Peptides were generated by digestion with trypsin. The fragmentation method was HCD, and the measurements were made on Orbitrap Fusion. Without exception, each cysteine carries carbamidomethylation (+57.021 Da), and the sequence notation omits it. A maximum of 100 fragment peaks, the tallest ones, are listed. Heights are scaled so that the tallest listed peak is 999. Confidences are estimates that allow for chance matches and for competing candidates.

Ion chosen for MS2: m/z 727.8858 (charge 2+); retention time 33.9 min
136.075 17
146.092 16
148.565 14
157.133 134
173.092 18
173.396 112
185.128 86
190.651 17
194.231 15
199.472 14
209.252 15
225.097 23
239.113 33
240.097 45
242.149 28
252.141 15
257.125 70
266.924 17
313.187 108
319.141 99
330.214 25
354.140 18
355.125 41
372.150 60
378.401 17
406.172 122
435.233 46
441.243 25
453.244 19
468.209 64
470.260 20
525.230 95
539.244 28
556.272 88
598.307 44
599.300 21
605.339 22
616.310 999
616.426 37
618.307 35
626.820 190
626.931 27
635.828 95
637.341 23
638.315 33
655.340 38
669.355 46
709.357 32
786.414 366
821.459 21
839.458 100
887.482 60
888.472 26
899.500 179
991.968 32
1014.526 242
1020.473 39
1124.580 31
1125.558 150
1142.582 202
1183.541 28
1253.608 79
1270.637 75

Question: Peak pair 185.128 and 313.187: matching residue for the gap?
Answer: Difference 128.059, in line with glutamine (Q) (residue mass 128.059).

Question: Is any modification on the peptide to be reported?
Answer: No, none.

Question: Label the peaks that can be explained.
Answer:
* 319.14 = y2 +HY
* 406.17 = y3 +S
* 616.31 = y5 +PI
* 786.41 = y7 +GI
* 899.50 = y8 +L
* 1014.53 = y9 +D
* 1142.58 = y10 +Q
* 1270.64 = y11 +Q
* 635.83 = y11²⁺
* 185.13 = b2 +AI
* 313.19 = b3 +Q
* 441.24 = b4 +Q
* 556.27 = b5 +D
* 669.36 = b6 +L
* 839.46 = b8 +GI
* 637.34 = b12²⁺
* 1124.58 = y10-H2O
* 1125.56 = y10-NH3
* 1253.61 = y11-NH3
* 626.82 = y11-H2O²⁺
* 539.24 = b5-NH3
* 709.36 = b7-NH3
* 821.46 = b8-H2O
* 157.13 = a2
* 225.10 = int. SH
* 242.15 = int. IQ
* 257.13 = int. QQ
* 372.15 = int. QQD
* 435.23 = int. PISH
* 136.08 = Y immonium

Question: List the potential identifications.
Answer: AIQQDLGIPISHY - 0.99

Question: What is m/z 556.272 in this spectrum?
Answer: mz=556.272; ion=b5; description=the first 5 residues (AIQQD), charge 1+

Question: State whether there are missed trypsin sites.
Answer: None.